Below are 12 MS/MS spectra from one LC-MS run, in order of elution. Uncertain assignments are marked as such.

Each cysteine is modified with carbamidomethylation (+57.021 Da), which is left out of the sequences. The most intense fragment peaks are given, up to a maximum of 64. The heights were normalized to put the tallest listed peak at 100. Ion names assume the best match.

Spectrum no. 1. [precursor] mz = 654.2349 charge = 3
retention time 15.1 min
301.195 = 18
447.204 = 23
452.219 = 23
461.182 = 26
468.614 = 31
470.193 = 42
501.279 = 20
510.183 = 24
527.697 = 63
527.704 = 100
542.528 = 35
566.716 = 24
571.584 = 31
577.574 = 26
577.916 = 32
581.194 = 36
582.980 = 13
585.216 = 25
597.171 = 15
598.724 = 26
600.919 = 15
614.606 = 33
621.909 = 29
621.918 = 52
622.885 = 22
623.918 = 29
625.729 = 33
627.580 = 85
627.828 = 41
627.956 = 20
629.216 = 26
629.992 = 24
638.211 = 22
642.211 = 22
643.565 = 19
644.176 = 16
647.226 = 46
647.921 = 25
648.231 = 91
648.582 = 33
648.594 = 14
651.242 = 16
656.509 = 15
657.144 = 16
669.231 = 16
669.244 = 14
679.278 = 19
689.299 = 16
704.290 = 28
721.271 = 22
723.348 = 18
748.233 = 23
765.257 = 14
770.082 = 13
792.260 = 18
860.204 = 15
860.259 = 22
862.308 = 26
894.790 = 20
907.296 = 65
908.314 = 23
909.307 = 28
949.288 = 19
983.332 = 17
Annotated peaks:
470.19: y6 2+
527.70: y7 2+ +D
585.22: y8 2+ +D
629.22: b5
792.26: b6 +Y
907.30: b7 +D
647.23: b10 2+ +DRD
765.26: y5-H2O
461.18: y6-H2O 2+
581.19: b9-NH3 2+
648.23: precursor-H2O 3+
ID: GY(+79.97)DRGYDDRDY(+79.97)YSR
Confidence: 40%
Could also be: GY(+79.97)DRGYDDRDYY(+79.97)SR [25%]; GYDRGY(+79.97)DDRDY(+79.97)YSR [15%]; GYDRGY(+79.97)DDRDYY(+79.97)SR [10%]
Protein: Transformer-2 protein homolog beta (TRA2B, P62995)
Species: Homo sapiens

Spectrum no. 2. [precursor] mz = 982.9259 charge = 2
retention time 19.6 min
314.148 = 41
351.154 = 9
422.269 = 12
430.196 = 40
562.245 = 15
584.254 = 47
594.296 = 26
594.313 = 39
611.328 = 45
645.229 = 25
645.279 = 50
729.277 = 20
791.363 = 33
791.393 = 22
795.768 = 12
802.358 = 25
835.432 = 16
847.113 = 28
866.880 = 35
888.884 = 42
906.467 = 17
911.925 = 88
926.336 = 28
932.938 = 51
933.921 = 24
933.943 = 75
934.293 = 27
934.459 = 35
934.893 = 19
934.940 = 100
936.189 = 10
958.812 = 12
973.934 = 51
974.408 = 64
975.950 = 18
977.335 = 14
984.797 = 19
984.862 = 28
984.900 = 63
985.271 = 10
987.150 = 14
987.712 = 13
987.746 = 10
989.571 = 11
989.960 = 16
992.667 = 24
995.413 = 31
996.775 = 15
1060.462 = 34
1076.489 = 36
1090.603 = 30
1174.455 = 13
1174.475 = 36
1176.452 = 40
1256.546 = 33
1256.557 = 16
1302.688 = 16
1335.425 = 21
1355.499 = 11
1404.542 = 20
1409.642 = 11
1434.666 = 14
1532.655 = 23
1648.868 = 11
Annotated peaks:
1174.46: y10
1532.66: y13 +ETK
866.88: y15 2+ +SL
562.25: b5
791.39: b7 +TK
1174.48: b10 +TS(+79.97)D
1404.54: b12 +TE
1434.67: y13-H3PO4
645.28: b6-H2O
1076.49: b10-H3PO4
933.94: precursor-H3PO4 2+
973.93: precursor-H2O 2+
974.41: precursor-NH3 2+
ID: MTSLETKTS(+79.97)DTETEPSK
Confidence: 35%
Could also be: MTSLETKT(+79.97)SDTETEPSK [25%]; MTSLETKTSDTETEPS(+79.97)K [10%]; MTSLETKTSDTET(+79.97)EPSK [5%]
Protein: Proliferation marker protein Ki-67 (MKI67, P46013)
Species: Homo sapiens

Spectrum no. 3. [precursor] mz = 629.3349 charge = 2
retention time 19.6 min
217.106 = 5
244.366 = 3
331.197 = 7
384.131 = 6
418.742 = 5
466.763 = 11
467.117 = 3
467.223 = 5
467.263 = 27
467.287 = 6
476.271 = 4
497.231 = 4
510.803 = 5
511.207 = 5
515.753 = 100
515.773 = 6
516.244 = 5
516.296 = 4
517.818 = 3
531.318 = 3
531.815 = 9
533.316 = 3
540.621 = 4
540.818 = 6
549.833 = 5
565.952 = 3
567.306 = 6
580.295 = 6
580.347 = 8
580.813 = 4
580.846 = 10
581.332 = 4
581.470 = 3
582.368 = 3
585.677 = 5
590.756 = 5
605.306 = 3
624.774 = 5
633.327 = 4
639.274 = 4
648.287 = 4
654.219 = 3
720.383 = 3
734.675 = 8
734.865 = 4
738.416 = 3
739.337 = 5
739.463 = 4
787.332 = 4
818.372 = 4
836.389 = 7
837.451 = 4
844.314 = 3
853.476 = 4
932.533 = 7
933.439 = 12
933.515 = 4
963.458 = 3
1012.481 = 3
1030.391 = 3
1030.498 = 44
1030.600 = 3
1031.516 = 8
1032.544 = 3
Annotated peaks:
331.20: y3 +PSK
739.34: y6 +QIS(+79.97)
836.39: y7 +P
933.44: y8 +P
467.22: y8 2+
1030.50: y9 +P
515.75: y9 2+
738.42: y7-H3PO4
818.37: y7-H2O
1012.48: y9-H2O
466.76: y9-H3PO4 2+
580.35: precursor-H3PO4 2+
580.85: precursor-H3PO4 2+ isotope
ID: VKPPPQIS(+79.97)PSK
Confidence: 98%
Backbone bonds with an ion: 5 of 10
Protein: BCAS3 microtubule associated cell migration factor (BCAS3, Q9H6U6)
Species: Homo sapiens
Residues the ladder does not order: V1-K2, Q6-S8, P9-K11

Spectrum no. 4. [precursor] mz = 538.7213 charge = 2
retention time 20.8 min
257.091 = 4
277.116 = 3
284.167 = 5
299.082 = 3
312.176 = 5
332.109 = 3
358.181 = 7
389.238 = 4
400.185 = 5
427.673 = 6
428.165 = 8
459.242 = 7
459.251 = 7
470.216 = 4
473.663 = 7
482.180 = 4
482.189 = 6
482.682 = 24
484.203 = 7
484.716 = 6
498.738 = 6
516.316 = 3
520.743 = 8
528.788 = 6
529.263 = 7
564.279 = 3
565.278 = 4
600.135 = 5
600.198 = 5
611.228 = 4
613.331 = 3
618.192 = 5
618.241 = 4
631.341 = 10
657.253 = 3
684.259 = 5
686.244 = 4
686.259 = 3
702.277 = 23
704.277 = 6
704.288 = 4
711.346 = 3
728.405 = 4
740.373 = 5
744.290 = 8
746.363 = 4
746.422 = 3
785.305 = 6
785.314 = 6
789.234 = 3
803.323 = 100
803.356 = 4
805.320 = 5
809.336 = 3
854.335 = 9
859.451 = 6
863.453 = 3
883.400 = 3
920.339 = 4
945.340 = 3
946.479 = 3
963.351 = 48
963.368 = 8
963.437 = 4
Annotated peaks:
312.18: y2 +HR
459.24: y3 +F
702.28: y4 +Y(+79.97)
803.32: y5 +T
963.35: y6 +C
482.18: y6 2+
618.19: b4
684.26: y4-H2O
785.31: y5-H2O
945.34: y6-H2O
473.66: y6-NH3 2+
600.20: b4-H2O
ID: ICTY(+79.97)FHR
Confidence: 99%
Backbone bonds with an ion: 5 of 6
Protein: Denticleless protein homolog (DTL, Q9NZJ0)
Species: Homo sapiens
Residues the ladder does not order: H6-R7

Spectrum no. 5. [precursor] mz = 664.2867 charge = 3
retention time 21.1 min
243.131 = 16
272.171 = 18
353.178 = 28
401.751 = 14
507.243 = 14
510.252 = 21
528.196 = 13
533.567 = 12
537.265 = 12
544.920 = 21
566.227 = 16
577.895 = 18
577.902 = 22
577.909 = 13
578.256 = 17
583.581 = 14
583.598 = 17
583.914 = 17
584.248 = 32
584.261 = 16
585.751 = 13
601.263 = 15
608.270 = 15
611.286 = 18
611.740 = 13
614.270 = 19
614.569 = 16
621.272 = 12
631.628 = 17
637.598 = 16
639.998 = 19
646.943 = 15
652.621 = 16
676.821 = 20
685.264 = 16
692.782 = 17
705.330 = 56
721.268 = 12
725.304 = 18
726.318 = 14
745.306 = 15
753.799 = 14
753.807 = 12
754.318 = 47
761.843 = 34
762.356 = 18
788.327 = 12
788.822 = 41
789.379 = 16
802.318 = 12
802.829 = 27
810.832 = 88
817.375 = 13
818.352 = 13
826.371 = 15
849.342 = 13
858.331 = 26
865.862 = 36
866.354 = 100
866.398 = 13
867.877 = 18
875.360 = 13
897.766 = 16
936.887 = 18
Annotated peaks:
272.17: y2 +PR
754.32: y6
611.74: y10 2+
725.30: y12 2+ +NL
753.81: y13 2+ +G
810.83: y14 2+ +N
583.58: y15 3+ +Q
621.27: y16 3+ +I
243.13: b2 +EI
745.31: y13-NH3 2+
761.84: y14-H3PO4 2+
802.32: y14-NH3 2+
865.86: y15-H2O 2+
866.35: y15-NH3 2+
353.18: b3-H2O
631.63: precursor-H3PO4 3+
583.91: y15 3+ isotope
584.25: y15 3+ 2nd isotope
ID: EIQNGNLHESDSES(+79.97)VPR
Confidence: 35%
Could also be: EIQNGNLHESDS(+79.97)ESVPR [30%]; EIQNGNLHES(+79.97)DSESVPR [25%]
Protein: Kinectin (KTN1, Q86UP2)
Species: Homo sapiens

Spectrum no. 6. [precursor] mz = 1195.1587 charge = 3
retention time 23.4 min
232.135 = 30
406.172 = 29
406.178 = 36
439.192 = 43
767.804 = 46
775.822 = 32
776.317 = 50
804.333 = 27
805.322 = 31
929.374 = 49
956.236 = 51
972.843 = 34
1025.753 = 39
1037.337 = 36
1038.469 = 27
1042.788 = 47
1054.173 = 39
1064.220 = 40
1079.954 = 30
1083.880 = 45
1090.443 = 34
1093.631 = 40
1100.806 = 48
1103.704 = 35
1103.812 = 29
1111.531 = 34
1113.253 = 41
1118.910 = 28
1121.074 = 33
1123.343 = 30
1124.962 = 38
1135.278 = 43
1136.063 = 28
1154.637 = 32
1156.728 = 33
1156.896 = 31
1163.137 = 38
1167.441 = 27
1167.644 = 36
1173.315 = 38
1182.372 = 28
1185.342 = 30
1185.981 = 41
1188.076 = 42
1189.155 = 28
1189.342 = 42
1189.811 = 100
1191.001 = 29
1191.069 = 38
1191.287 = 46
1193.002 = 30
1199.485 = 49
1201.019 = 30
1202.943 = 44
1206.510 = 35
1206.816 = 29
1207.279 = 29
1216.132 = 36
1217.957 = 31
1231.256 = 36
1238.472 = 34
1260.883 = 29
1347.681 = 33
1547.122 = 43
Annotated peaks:
775.82: y14 2+
804.33: y15 2+ +G
929.37: y17 2+ +YS
1199.49: y23 2+
406.17: b4
805.32: b8-NH3
1189.16: precursor-H2O 3+
776.32: y14 2+ isotope
ID: QGGYSQSNYNSPGSGQNYSGPPSSY(+79.97)QSSQGGYGR
Confidence: 40%
Could also be: QGGYSQSNYNSPGSGQNYSGPPSSYQSSQGGY(+79.97)GR [10%]

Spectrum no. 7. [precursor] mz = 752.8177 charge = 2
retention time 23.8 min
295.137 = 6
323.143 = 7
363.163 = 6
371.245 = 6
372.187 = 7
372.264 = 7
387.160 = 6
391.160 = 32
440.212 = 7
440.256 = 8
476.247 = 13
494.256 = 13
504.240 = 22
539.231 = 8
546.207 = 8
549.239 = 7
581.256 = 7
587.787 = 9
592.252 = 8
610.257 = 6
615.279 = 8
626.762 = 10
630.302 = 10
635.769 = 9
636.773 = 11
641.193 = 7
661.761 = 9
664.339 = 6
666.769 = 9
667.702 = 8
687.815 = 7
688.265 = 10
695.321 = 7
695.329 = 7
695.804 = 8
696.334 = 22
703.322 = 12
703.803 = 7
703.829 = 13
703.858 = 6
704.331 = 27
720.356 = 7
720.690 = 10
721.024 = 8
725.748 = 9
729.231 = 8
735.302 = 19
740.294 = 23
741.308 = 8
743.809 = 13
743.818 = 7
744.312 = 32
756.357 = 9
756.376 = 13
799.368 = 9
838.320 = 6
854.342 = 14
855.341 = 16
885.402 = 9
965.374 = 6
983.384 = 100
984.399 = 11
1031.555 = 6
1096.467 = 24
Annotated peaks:
740.29: y6
854.34: y7 +N
983.38: y8 +E
1096.47: y9 +I
592.25: y10 2+ +S
635.77: y11 2+ +S
756.36: y7-H3PO4
885.40: y8-H3PO4
965.37: y8-H2O
626.76: y11-H2O 2+
630.30: y12-H3PO4 2+
391.16: b4-H2O
504.24: b5-H2O
703.83: precursor-H3PO4 2+
743.82: precursor-H2O 2+
744.31: precursor-NH3 2+
ID: FSSSIENSDS(+79.97)PVR
Confidence: 95%
Backbone bonds with an ion: 6 of 12
Protein: Supervillin (SVIL, O95425)
Species: Homo sapiens
Residues the ladder does not order: F1-S2, S8-R13

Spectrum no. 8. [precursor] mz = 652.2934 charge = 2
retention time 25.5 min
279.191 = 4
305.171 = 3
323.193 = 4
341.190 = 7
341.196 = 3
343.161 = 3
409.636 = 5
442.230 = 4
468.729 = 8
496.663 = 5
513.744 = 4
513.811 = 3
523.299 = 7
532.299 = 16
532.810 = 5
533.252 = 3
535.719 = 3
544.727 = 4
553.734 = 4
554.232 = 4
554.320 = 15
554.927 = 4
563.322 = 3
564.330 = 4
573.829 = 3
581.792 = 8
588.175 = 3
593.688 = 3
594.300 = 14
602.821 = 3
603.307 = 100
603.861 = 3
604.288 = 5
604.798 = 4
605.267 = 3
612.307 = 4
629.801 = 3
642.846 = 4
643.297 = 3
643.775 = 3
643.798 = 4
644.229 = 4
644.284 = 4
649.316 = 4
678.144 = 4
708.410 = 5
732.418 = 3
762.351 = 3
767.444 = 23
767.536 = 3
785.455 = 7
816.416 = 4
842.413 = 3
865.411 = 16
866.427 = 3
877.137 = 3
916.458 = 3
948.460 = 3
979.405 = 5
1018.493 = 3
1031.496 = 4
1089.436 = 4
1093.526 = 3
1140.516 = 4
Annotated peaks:
865.41: y7
649.32: b5
767.44: y7-H3PO4
948.46: y8-H3PO4
341.20: b3-H3PO4
1031.50: b9-H3PO4
603.31: precursor-H3PO4 2+
643.30: precursor-H2O 2+
643.78: precursor-NH3 2+
643.80: precursor-H2O 2+ isotope
ID: RTT(+79.97)PLS(+79.97)AEIR
Confidence: 85%
Backbone bonds with an ion: 2 of 9
Protein: Autism susceptibility gene 2 protein (AUTS2, Q8WXX7)
Species: Homo sapiens
Residues the ladder does not order: R1-T3, P4-L5, S6-R10

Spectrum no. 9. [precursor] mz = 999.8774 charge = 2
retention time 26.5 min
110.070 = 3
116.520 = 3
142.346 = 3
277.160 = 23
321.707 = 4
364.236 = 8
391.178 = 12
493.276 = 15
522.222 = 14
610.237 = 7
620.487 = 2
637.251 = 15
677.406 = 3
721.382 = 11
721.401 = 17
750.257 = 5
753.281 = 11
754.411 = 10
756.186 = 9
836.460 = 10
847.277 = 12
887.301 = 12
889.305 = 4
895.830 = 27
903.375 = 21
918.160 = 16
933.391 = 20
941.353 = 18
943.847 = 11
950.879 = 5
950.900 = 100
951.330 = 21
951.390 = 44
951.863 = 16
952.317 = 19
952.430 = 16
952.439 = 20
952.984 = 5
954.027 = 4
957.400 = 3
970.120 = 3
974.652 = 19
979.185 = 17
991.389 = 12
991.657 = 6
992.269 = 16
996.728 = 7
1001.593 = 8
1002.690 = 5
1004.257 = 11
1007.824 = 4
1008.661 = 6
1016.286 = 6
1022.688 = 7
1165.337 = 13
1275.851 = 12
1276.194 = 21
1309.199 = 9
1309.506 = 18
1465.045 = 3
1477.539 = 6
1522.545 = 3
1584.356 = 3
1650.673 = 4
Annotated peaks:
391.18: y3 +DEK
522.22: y4 +M
637.25: y5 +D
364.24: b3 +LLH
493.28: b4 +E
721.38: b6 +DL
1477.54: b12
1016.29: y8-H2O
950.90: precursor-H3PO4 2+
110.07: imm(H)
ID: LLHEDLDES(+79.97)DDDMDEK
Confidence: 90%
Backbone bonds with an ion: 6 of 15
Protein: Arf-GAP with SH3 domain, ANK repeat and PH domain-containing protein 2 (ASAP2, O43150)
Species: Homo sapiens
Residues the ladder does not order: L1-H3, D5-L6, D7-D11, D14-K16

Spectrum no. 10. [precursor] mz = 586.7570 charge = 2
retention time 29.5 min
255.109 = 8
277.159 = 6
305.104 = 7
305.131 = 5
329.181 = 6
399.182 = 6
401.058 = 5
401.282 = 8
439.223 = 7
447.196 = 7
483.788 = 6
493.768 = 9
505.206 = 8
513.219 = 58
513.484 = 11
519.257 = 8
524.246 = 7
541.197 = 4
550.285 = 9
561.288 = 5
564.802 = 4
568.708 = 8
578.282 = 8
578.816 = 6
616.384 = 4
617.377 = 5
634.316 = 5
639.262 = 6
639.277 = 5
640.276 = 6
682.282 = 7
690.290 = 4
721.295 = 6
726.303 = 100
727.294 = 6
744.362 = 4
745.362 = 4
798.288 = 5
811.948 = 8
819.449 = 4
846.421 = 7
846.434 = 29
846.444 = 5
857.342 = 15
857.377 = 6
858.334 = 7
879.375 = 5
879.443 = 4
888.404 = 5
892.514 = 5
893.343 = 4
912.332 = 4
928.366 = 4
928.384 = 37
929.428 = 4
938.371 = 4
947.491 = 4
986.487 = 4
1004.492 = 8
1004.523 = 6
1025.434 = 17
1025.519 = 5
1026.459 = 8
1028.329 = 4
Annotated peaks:
524.25: y4
639.28: y5 +D
726.30: y6 +S
857.34: y7 +M
928.38: y8 +A
1025.43: y9 +P
513.22: y9 2+
ID: FPAMSDAYDR
Confidence: 99%
Backbone bonds with an ion: 6 of 9
Protein: Purine nucleoside phosphorylase (PNP, P00491)
Species: Homo sapiens
Residues the ladder does not order: A7-R10

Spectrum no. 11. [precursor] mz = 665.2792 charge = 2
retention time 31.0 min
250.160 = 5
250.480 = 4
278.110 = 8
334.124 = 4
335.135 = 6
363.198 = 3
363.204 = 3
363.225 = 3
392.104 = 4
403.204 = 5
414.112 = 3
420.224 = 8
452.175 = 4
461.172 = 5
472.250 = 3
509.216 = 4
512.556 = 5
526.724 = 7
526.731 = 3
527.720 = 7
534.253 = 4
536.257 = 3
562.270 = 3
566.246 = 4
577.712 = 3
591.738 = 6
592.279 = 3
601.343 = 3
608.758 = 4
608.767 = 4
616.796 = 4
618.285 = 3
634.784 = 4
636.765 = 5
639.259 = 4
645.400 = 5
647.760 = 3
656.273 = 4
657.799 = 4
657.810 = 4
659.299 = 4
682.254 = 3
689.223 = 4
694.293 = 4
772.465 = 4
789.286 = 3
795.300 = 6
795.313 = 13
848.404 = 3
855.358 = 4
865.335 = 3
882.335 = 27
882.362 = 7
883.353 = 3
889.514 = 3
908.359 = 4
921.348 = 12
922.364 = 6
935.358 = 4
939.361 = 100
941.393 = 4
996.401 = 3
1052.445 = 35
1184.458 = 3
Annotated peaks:
795.31: y5
882.34: y6 +S
939.36: y7 +G
1052.45: y8 +I
526.72: y8 2+
636.77: y10 2+ +GY
278.11: b3 +GGY
921.35: y7-H2O
461.17: y7-H2O 2+
618.29: b7-H2O
656.27: precursor-H2O 2+
ID: GGYIGSTY(+79.97)FER
Confidence: 99%
Backbone bonds with an ion: 5 of 10
Protein: NEDD8-conjugating enzyme Ubc12 (UBE2M, P61081)
Species: Homo sapiens
Residues the ladder does not order: G2-Y3, T7-R11

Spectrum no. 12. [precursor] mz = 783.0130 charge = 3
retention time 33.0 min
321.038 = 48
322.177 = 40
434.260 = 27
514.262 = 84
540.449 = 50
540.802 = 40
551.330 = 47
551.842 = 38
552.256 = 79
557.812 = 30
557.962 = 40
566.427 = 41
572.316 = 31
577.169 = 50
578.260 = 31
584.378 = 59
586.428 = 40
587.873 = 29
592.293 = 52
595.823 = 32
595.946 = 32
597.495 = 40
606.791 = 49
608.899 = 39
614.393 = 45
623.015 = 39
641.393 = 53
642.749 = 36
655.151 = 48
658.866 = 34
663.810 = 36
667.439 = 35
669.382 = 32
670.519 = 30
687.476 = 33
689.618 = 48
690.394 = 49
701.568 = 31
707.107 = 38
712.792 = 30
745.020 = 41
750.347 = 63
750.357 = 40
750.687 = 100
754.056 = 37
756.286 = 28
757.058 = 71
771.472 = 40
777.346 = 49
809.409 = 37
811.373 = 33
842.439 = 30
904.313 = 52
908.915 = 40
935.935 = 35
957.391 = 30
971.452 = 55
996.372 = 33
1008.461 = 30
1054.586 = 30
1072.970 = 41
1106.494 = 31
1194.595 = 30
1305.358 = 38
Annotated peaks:
434.26: y4
842.44: y8
811.37: b7
957.39: b17 2+
1008.46: b19-H3PO4 2+
750.36: precursor-H3PO4 3+
777.35: precursor-NH3 3+
750.69: precursor-H3PO4 3+ isotope
ID: HQDGLPYIDDS(+79.97)PSSSPHLSSK
Confidence: 20%
Could also be: HQDGLPYIDDSPS(+79.97)SSPHLSSK [20%]; HQDGLPYIDDSPSSS(+79.97)PHLSSK [10%]; HQDGLPY(+79.97)IDDSPSSSPHLSSK [5%]

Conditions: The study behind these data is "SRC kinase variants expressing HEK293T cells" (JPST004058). The biological source of the sample is Homo sapiens. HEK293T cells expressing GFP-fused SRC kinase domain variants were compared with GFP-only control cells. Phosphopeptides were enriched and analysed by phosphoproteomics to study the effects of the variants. The sample: strain: HEK293T; material: cell lysate; extract: TiO2 phosphopeptide enrichment. Proteolytic enzyme: trypsin.